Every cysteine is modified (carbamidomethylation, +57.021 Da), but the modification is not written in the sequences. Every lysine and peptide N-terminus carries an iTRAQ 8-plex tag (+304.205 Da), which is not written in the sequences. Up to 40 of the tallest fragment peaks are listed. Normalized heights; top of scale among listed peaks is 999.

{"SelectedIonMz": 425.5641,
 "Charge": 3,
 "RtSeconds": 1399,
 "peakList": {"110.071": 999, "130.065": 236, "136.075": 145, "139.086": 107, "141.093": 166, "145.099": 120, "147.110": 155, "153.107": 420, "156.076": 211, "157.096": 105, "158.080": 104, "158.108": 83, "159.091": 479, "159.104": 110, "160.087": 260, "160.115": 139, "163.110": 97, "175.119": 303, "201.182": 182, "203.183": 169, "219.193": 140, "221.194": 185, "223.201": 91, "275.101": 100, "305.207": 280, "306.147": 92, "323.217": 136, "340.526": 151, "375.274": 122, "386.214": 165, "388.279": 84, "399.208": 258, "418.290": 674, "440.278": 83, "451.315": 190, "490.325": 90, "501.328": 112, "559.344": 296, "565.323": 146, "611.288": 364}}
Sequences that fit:
1. LM(ox)VPDHSR | 98%
Mods: oxidation on M2
Theoretical neutral mass: 1273.6756 Da
Matched intensity: 35%
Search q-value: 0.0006
Organism: Penaeus vannamei
Identified fragments: 175.12 -> y1, 399.21 -> y3, 611.29 -> y5, 306.15 -> y5^2+, 418.29 -> b1, 565.32 -> b2, 501.33 -> b2-64, 110.07 -> H immonium

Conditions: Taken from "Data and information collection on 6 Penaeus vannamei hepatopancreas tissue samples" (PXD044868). The sample was obtained from Penaeus vannamei. Recorded for this sample: material: hepatopancreas; treatment: white spot syndrome virus infection; time: 12 h post infection. The protease here was trypsin. Instrument used: Q Exactive HF.